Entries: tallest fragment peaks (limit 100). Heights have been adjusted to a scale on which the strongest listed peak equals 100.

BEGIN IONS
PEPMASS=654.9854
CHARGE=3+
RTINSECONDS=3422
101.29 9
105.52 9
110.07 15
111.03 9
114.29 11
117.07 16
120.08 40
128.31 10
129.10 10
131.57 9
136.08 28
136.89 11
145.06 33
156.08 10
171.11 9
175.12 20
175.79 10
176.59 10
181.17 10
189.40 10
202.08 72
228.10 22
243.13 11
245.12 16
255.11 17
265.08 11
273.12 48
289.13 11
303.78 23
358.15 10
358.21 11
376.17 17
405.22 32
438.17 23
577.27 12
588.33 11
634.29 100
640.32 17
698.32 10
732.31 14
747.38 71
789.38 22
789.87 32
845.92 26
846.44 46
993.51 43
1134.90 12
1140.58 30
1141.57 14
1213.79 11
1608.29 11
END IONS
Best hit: SGGAIANDHFFVIGGDVMR, probability 99%
Modified residues: none | Precursor mass error: -3.8 ppm | From protein: Kelch domain-containing protein 8A-like isoform X1 (LOC116306075, A0A6P8IXW4) | Protein positions: 163-181 | Order not fixed by the main ion series: S1-G2, A6-H9, G15-D16, V17-M18
Fragment matches:
  110.07 H immonium
  117.07 a2
  120.08 F immonium
  145.06 b2
  171.11 internal IG
  175.12 y1
  202.08 b3
  245.12 a4
  255.11 b4-H2O
  273.12 b4
  289.13 y2-NH3
  405.22 y3
  438.17 internal ANDH
  577.27 y5
  634.29 y6
  747.38 y7
  789.38 y14(2+)
  789.87 y14(2+) isotope
  845.92 y15(2+)
  846.44 y8
  993.51 y9
  1140.58 y10

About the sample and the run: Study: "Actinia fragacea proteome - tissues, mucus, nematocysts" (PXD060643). Sample source (organism): Actinia fragacea. The sample: extract: SDT buffer protein extract, trypsin digest. Peptides were produced with trypsin as the protease. How were the spectra acquired? On Q Exactive HF, using HCD.